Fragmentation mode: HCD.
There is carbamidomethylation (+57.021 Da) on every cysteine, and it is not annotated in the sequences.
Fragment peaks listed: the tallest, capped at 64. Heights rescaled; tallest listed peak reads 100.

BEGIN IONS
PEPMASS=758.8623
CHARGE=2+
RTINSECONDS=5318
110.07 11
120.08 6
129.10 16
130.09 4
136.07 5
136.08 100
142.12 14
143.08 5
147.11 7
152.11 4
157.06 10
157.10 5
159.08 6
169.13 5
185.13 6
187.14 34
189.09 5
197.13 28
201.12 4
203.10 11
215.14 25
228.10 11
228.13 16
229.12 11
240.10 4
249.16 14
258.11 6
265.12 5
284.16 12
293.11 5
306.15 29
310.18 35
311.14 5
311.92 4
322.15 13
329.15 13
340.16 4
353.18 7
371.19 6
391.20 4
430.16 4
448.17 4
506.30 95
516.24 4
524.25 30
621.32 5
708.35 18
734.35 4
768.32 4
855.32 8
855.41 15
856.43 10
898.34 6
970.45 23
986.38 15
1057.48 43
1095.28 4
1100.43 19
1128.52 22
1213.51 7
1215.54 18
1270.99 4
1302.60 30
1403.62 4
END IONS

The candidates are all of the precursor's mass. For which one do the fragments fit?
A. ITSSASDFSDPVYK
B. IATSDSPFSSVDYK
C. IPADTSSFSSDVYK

Answer: A (ITSSASDFSDPVYK). Tally of matched b and y ions: 13 for A, 4 for B and 3 for C.

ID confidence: near certain
Annotated peaks:
y1 147.11
y2 310.18
y4 506.30
y5 621.32
y6 708.35
y7 855.41
y8 970.45
y9 1057.48
y10 1128.52
y11 1215.54
y12 1302.60
y13 1403.62
b2 215.14
y1-H2O 129.10
y1-NH3 130.09
b2-H2O 197.13
b3-H2O 284.16
b4-H2O 371.19
a2 187.14
internal SA 159.08
internal TS 189.09
Imm-F 120.08
Imm-Y 136.08
Another precursor seems to contribute: AAYLNMSEDPSHPS/2 at m/z 759.83, with b2 143.08, y2 203.10, b3 306.15, y3 340.16, y5 524.25, y10 1100.43, y11 1213.51